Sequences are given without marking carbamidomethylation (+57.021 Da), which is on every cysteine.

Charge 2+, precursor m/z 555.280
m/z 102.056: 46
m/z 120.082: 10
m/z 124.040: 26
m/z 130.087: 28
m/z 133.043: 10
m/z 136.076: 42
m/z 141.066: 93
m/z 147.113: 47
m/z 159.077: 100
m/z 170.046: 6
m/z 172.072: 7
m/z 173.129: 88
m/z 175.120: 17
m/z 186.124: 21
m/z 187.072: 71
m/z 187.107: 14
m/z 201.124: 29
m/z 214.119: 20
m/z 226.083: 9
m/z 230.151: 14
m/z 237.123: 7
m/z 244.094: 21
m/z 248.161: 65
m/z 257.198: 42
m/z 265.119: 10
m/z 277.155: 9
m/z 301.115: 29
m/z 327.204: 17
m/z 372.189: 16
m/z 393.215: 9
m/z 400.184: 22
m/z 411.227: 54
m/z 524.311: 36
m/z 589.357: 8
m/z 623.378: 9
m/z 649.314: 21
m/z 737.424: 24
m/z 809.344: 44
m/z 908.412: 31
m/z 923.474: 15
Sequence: GEGENVLYTK
Probability correct: 99%
Formula: C48H76N12O18
Cleavages seen: 8 of 9
Protein match: Threonine/serine exporter-like N-terminal domain-containing protein (HMPREF9195_00490, A0AA87NTQ8)
Precursor neutral mass: 1108.545 Da
Order not fixed by the main ion series: G1-E2
What each peak is:
147.113: y1
248.161: y2
411.227: y3
524.311: y4
623.378: y5
737.424: y6
187.072: b2
244.094: b3
130.087: y1-NH3
230.151: y2-H2O
393.215: y3-H2O
226.083: b3-H2O
159.077: a2
186.124: int. NV-CO
214.119: int. NV
237.123: int. YT-CO
265.119: int. YT
277.155: int. LY
301.115: int. GEN
327.204: int. NVL
400.184: int. GENV
102.056: imm E
136.076: imm Y

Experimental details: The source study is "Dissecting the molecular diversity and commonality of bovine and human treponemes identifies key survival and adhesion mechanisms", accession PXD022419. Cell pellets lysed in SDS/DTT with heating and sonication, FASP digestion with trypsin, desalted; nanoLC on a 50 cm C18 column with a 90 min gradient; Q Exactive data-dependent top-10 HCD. The sample: organism: Treponema sp. T19; material: cell pellet. Enzyme used for proteolysis: trypsin. Mass spectrometer used: Q Exactive.